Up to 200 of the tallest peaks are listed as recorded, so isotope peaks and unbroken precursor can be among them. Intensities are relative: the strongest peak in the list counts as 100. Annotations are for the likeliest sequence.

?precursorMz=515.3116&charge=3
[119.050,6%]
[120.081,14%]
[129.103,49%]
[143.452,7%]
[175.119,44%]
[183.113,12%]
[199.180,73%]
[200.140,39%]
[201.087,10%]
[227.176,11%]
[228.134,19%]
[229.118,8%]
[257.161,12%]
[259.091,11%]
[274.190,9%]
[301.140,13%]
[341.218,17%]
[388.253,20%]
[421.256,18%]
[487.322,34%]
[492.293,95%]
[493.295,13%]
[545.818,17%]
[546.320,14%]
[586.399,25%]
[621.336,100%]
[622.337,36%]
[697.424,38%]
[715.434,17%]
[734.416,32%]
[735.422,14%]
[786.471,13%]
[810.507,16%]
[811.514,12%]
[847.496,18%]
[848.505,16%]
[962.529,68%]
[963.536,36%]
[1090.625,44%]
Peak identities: 120.081 imm(F) | 175.119 y_1 | 199.180 a_2 | 200.140 LN-CO internal | 201.087 Q(+0.98)A internal | 227.176 b_2 | 228.134 LN internal | 229.118 DI internal | 257.161 y_2-NH3 | 274.190 y_2 | 341.218 b_3 | 421.256 y_3 | 492.293 y_4 | 493.295 y_4 iso1 | 545.818 y_9^2 | 546.320 y_9^2 iso1 | 621.336 y_5 | 622.337 y_5 iso1 | 697.424 b_6 | 734.416 y_6 | 735.422 y_6 iso1 | 810.507 b_7 | 811.514 b_7 iso1 | 847.496 y_7 | 848.505 y_7 iso1 | 962.529 y_8 | 963.536 y_8 iso1 | 1090.625 y_9
Proposed peptides:
  LLNLKDILQ(+0.98)AFVR | very strong, 99%
Modified residues: deamidation on Q9
Elemental formula: C72H122N18O19
Calculated mass: 1542.9134 Da
Precursor error: -0.3 ppm
Matched intensity: 80%

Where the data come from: Digest: trypsin. Instrument: Q Exactive HF; fragmentation: HCD.